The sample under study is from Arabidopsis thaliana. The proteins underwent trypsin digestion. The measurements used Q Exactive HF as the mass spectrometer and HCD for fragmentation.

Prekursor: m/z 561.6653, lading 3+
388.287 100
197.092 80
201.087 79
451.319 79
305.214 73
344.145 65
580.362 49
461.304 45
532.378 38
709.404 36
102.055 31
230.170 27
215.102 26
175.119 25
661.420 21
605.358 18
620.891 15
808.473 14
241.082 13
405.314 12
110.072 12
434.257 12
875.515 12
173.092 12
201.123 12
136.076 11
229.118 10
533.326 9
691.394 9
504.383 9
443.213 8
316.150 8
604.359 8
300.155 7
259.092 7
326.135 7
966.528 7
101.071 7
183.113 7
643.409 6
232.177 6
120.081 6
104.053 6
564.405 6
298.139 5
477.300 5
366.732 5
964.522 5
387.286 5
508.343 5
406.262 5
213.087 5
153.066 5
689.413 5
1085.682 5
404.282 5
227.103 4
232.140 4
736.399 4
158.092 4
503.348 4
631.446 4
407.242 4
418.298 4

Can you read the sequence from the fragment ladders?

Given a precursor m/z of 561.6653 and a charge of 3+, the neutral mass equals 1681.974 Da.

y ladder (C-terminus first), start = water + proton (19.018):
y1 451.319: +432.301 = K(+304.21)
y2 580.362: +129.043 = E
y3 709.404: +129.042 = E
y4 808.473: +99.069 = V
From the last y ion up to MH+: 874.51 = a gap, left open

b series, N-terminal end first, starting from the mass of a proton (1.007):
b2 215.102: +214.095 = tentatively D + V, order unknown
b3 344.145: +129.043 = E
b4 443.213: +99.068 = V
b5 875.515: +432.302 = K(+304.21)

Sequence with mass gaps: (214.095 Da)EVK[+304.2071]VEEK[+304.2071].

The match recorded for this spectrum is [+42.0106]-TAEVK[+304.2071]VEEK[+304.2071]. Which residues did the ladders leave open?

[+42.0106]-TA accounts for the 214.095 gap (calc. 214.095).
Calculated mass 1681.975 Da; observed 1681.974 Da.

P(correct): 0.99
Identified fragments: 451.319 (y1+); 580.362 (y2+); 709.404 (y3+); 808.473 (y4+); 620.891 (y5++); 215.102 (b2+); 344.145 (b3+); 443.213 (b4+); 875.515 (b5+); 691.394 (y3-H2O+); 661.420 (y6-H2O++); 197.092 (b2-H2O+); 326.135 (b3-H2O+); 316.150 (a3+); 300.155 (internal AEV); 631.446 (internal VK[+304.2071]V); 102.055 (imm. E); 305.214 (intact tag)